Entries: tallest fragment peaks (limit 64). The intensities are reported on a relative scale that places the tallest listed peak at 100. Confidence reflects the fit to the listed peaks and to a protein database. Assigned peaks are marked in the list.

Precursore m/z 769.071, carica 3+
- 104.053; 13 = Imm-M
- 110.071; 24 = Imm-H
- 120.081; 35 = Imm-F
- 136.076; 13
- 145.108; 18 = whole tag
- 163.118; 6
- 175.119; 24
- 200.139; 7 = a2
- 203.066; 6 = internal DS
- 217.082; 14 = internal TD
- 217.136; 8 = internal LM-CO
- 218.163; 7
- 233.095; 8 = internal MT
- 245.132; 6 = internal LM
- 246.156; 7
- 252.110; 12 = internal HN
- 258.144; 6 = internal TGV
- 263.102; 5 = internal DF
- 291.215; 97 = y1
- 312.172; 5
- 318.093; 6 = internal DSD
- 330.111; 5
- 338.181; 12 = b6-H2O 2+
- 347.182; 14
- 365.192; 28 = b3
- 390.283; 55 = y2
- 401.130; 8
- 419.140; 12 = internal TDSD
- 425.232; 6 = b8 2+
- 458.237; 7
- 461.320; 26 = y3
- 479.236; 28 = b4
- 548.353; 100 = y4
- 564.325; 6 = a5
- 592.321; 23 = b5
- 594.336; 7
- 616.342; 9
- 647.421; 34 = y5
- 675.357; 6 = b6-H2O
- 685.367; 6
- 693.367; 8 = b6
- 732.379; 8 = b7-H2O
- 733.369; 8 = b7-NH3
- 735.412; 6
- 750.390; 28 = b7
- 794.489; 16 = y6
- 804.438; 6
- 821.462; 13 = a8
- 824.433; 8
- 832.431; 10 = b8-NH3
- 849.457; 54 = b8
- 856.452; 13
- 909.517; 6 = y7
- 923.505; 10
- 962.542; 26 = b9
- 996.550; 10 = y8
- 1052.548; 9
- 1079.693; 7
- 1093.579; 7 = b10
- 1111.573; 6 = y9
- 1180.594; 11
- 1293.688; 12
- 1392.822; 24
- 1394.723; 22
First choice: NLHNITGVLMTDSDFVSAVK[iTRAQ4plex] (99%)
Calculated mass: 2304.1906 Da | Share of listed intensity explained: 76% | Backbone bonds with an ion: 17 of 19 | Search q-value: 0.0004 | Observed mass: 2304.191 Da | Order not shown by the fragments: N1-H3

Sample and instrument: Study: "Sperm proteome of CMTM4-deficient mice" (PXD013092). Source species: Mus musculus. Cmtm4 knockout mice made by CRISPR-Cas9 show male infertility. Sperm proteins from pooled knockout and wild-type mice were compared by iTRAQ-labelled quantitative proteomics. Experimental condition: material: sperm; itraq mix: Cmtm4 knockout and wild type. Protease: trypsin. Data acquired on Q Exactive.